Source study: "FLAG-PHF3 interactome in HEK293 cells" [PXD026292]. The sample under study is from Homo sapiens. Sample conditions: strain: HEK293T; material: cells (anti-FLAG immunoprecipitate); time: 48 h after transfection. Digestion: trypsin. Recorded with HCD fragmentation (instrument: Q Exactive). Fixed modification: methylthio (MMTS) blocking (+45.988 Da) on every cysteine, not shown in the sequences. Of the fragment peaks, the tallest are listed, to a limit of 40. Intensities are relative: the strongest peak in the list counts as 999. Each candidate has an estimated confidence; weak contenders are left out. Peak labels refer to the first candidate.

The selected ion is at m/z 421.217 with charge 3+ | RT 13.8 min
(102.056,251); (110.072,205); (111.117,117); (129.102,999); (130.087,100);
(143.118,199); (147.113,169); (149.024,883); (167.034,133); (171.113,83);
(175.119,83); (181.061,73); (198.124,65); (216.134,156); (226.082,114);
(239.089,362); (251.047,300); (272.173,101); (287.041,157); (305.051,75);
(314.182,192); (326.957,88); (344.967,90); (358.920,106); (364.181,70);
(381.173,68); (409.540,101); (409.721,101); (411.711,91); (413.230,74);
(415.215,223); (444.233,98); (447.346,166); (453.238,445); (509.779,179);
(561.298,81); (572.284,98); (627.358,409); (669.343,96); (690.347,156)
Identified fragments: 102.056 (a1); 129.102 (y1-H2O); 130.087 (y1-NH3); 147.113 (y1); 226.082 (b2-H2O); 409.721 (y6++); 415.215 (prec-H2O+++); 444.233 (y7-H2O++); 453.238 (y7++); 509.779 (y8++); 561.298 (y4); 690.347 (y5)
Shortlist:
  ENISKEEERK (prob. 99%)
Calculated monoisotopic mass: 1260.6310 Da
Backbone bonds with an ion: 6 of 9
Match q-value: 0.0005
Protein: Iron-sulfur clusters transporter ABCB7, mitochondrial (ABCB7, O75027)
Location: 725-734
Taxon: Homo sapiens
Measured neutral mass: 1260.629 Da